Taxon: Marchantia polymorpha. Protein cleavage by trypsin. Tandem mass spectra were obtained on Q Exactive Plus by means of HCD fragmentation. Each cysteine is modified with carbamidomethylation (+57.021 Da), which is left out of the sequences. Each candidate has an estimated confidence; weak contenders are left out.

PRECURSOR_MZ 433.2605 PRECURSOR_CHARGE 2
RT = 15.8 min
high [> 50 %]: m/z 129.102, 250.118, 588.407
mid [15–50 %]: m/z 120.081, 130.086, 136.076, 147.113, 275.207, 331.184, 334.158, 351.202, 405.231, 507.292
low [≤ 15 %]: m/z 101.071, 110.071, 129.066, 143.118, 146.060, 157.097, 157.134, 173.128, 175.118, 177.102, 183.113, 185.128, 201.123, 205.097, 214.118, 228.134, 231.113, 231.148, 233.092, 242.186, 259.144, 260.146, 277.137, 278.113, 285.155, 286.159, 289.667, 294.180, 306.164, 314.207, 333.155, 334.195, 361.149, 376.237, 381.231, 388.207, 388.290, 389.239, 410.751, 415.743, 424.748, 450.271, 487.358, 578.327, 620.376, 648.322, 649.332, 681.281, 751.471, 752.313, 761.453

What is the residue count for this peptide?
It has 7 residues.

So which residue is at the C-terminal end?
Lysine, K.

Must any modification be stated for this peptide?
None to report.

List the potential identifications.
NYTVIKK, probability 99%

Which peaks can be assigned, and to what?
{"y1-H2O": 129.102, "y1-NH3": 130.086, "immonium Y": 136.076, "y1": 147.113, "a2": 250.118, "y2": 275.207, "b2": 278.113, "internal TVI": 314.207, "b6-H2O 2+": 351.202, "b3-H2O": 361.149, "y6 2+": 376.237, "y3": 388.290, "p-NH3 2+": 424.748, "y4": 487.358, "y5": 588.407, "y6": 751.471}

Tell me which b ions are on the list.
b2.

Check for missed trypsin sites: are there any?
The enzyme failed to cut after K6, giving a count of 1.

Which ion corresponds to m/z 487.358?
The annotation at m/z 487.358 is y4, which stands for the last 4 residues (VIKK), charge 1+.